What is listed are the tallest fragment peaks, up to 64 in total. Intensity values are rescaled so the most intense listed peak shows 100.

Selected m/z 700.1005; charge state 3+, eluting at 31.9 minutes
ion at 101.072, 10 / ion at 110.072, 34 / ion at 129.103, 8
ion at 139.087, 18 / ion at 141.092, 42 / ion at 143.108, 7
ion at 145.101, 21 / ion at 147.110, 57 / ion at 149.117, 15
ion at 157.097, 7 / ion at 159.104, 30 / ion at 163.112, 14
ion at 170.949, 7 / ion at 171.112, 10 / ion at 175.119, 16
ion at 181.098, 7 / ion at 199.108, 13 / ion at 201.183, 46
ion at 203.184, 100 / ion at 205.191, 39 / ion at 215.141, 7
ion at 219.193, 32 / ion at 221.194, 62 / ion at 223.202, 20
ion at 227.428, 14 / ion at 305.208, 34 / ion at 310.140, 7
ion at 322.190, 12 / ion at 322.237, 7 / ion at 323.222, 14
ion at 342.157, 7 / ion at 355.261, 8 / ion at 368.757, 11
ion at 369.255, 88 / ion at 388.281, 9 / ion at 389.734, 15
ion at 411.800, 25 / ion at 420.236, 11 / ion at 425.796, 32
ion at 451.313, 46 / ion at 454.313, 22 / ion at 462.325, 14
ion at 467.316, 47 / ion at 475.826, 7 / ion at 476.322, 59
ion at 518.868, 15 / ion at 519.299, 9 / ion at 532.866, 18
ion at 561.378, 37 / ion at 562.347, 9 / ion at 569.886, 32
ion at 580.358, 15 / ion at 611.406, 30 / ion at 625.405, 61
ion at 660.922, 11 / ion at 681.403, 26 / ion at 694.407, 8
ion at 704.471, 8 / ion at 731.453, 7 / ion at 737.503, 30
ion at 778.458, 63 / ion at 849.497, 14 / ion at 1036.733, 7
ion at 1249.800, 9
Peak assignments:
| m/z | ion |
|---|---|
| 101.072 | imm Q |
| 369.255 | b1++ |
| 389.734 | y4++ |
| 425.796 | b2++ |
| 451.313 | y1+ |
| 467.316 | b3-H2O++ |
| 476.322 | b3++ |
| 532.866 | b4++ |
| 561.378 | b5++ |
| 562.347 | y2-H2O+ |
| 580.358 | y2+ |
| 625.405 | b6++ |
| 660.922 | b7++ |
| 681.403 | y3+ |
| 737.503 | b1+ |
| 778.458 | y4+ |
| 849.497 | y5+ |
| 1249.800 | b6+ |
Top hit: (+304.21)-K(+304.21)ITIGQAPTEK(+304.21)
Confidence in the match: 0.99
Next best: none
Modified residues: an iTRAQ 8-plex tag on the N-terminus, an iTRAQ 8-plex tag on K1 and an iTRAQ 8-plex tag on K11
Theoretical neutral mass: 2097.2926 Da
Precursor error: -6.1 ppm
Bond coverage: 10 of 10
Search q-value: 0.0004
Residues the ladder does not order: none

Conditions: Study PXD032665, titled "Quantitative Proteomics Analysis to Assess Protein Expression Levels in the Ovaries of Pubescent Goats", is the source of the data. The biological material was derived from Capra hircus. Sample conditions: strain: Anhui white goat; material: ovary; itraq mix: prepubertal and pubertal ovaries. The digest was prepared with trypsin. Instrument = Q Exactive HF.